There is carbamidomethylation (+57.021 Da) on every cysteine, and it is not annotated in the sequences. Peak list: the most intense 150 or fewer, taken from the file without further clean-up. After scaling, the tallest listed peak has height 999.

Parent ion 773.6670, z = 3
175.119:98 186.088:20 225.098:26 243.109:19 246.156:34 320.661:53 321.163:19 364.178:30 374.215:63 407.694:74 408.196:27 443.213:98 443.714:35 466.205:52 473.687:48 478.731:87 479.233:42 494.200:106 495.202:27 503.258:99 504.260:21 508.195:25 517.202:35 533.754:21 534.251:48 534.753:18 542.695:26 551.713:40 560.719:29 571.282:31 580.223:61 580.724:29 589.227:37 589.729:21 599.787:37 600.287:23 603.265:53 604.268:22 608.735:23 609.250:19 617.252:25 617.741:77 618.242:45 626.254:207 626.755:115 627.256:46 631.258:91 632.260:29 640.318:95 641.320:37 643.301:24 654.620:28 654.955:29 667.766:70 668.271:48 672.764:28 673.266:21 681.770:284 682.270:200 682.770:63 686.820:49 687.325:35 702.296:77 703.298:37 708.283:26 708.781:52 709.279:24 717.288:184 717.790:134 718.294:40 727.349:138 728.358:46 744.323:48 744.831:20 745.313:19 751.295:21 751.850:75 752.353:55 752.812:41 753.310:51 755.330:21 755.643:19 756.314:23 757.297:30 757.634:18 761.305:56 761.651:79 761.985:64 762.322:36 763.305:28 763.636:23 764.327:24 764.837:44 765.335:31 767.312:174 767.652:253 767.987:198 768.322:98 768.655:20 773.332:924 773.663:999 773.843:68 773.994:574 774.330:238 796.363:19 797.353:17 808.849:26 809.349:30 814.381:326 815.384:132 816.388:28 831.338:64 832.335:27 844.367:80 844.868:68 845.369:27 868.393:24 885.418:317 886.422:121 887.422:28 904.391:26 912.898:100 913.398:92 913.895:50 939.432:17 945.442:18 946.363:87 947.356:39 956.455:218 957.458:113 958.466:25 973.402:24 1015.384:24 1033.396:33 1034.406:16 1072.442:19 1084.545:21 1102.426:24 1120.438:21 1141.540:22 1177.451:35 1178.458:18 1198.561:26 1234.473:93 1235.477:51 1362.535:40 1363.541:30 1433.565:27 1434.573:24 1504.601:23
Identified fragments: 175.119 y1 | 186.088 int(GQ) | 225.098 int(SH) | 243.109 int(GGQ) | 246.156 y2 | 320.661 y5(2+) | 321.163 y5(2+) iso1 | 364.178 y6(2+) | 374.215 y3 | 407.694 y7(2+) | 408.196 y7(2+) iso1 | 443.213 y8(2+) | 443.714 y8(2+) iso1 | 466.205 int(HEQA) | 478.731 y9(2+) | 479.233 y9(2+) iso1 | 503.258 y4 | 504.260 y4 iso1 | 533.754 y10-H2O(2+) | 534.251 y10-NH3(2+) | 534.753 y10-NH3(2+) iso1 | 599.787 y12(2+) | 600.287 y12(2+) iso1 | 640.318 y5 | 641.320 y5 iso1 | 643.301 y13(2+) | 686.820 y14(2+) | 687.325 y14(2+) iso1 | 708.781 b15-H2O(2+) | 709.279 b15-H2O(2+) iso1 | 727.349 y6 | 728.358 y6 iso1 | 753.310 b16(2+) | 773.663 p(3+) | 773.994 p(3+) iso1 | 774.330 p(3+) iso2 | 796.363 y7-H2O | 797.353 y7-NH3 | 814.381 y7 | 815.384 y7 iso1 | 816.388 y7 iso2 | 831.338 b18-H2O(2+) | 868.393 y8-NH3 | 885.418 y8 | 886.422 y8 iso1 | 887.422 y8 iso2 | 939.432 y9-NH3 | 956.455 y9 | 957.458 y9 iso1 | 958.466 y9 iso2 | 1141.540 y11 | 1198.561 y12
Leading candidate: QSGTPHAETSSGGQAASSHEQAR with a potassium ion in place of a proton (+37.956 Da) (unlocalised) (very likely, 90%)
Source protein: Filaggrin (FLG, P20930)
Protein positions: 1004-1026
Protein's organism: Homo sapiens
Observed mass: 2317.979 Da

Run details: The sample analysed here came from Homo sapiens. Sample details: material: reconstructed human epidermis. Protease: trypsin. Instrument used: Q Exactive HF.